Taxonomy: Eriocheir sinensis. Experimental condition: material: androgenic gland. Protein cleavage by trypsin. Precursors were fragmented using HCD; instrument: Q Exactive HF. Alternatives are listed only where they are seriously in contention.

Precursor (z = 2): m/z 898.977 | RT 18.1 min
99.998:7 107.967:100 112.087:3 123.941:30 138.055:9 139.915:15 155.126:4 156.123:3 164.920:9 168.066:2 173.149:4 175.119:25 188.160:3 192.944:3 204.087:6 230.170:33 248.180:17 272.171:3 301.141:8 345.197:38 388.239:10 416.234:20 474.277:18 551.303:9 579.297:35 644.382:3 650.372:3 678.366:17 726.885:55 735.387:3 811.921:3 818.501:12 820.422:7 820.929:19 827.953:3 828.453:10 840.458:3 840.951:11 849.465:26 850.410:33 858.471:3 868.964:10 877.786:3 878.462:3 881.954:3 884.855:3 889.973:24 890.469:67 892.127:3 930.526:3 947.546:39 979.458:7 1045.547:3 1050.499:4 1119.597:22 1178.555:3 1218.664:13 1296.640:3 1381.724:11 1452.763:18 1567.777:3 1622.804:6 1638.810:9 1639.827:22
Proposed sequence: (tmt)-DAYVGDEAQSK(tmt)R (confident, 99%)
Modifications: a TMT 6/10/11-plex tag on the N-terminus and a TMT 6/10/11-plex tag on K11
Monoisotopic mass: 1795.9470 Da
Intensity explained: 58%
Bonds covered: 10 of 11
Order not shown by the fragments: S10-K11
Marked peaks: 112.087 -> Imm-R-NH3, 175.119 -> y1, 230.170 -> cleaved tag, 345.197 -> b1, 388.239 -> a2, 416.234 -> b2, 474.277 -> y6 2+, 551.303 -> a3, 579.297 -> b3, 650.372 -> a4, 678.366 -> b4, 726.885 -> y11 2+, 735.387 -> b5, 811.921 -> b11 2+, 818.501 -> y5, 850.410 -> b6, 889.973 -> p-H2O 2+, 890.469 -> p-NH3 2+, 930.526 -> y6-NH3, 947.546 -> y6, 979.458 -> b7, 1045.547 -> y7-NH3, 1050.499 -> b8, 1119.597 -> y8, 1178.555 -> b9, 1218.664 -> y9, 1381.724 -> y10, 1452.763 -> y11